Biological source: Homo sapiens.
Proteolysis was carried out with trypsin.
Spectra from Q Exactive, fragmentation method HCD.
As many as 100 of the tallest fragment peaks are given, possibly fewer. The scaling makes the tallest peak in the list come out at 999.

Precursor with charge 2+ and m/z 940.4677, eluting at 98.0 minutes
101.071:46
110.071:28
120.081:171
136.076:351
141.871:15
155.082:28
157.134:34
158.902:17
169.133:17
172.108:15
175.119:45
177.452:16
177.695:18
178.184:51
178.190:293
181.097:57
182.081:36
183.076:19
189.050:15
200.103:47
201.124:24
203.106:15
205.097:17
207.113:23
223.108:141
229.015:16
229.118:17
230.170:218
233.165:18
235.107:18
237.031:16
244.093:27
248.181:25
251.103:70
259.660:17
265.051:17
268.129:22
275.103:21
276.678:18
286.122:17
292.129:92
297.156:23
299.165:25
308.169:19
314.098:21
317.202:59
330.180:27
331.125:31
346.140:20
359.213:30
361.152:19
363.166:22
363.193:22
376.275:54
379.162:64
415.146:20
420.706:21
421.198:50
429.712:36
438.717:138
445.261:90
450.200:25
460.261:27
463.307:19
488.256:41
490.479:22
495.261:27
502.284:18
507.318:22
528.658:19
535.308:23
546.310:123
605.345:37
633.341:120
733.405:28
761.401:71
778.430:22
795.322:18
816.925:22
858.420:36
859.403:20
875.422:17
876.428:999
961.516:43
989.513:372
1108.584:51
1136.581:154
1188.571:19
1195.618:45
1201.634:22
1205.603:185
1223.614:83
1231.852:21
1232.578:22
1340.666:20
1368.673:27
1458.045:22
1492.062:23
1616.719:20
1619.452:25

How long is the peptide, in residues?
The peptide has 14 residues.

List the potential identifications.
(tmt)-SQTSQDLFSYQALY
Assignment confidence: confident

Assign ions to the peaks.
101.071: Q immonium
120.081: F immonium
136.076: Y immonium
172.108: internal QA-CO
182.081: y1+
200.103: internal QA
201.124: internal DL-CO
207.113: internal FS-CO
223.108: internal SY-CO
229.118: internal DL
230.170: cleaved tag
235.107: internal FS
244.093: internal QD
251.103: internal SY
292.129: internal YQ
317.202: b1+
331.125: internal SQD
361.152: internal SYQ-H2O
363.166: internal YQA
379.162: internal SYQ
445.261: b2+
450.200: internal SYQA
546.310: b3+
605.345: a4+
633.341: b4+
733.405: a5+
761.401: b5+
858.420: b6-H2O+
859.403: b6-NH3+
876.428: b6+
961.516: a7+
989.513: b7+
1108.584: a8+
1136.581: b8+
1195.618: a9+
1205.603: b9-H2O+
1223.614: b9+
1368.673: b10-H2O+

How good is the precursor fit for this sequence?
The computed m/z is 940.4674; the error is therefore +0.3 ppm.

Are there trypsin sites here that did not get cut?
None were missed.

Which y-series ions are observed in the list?
y1.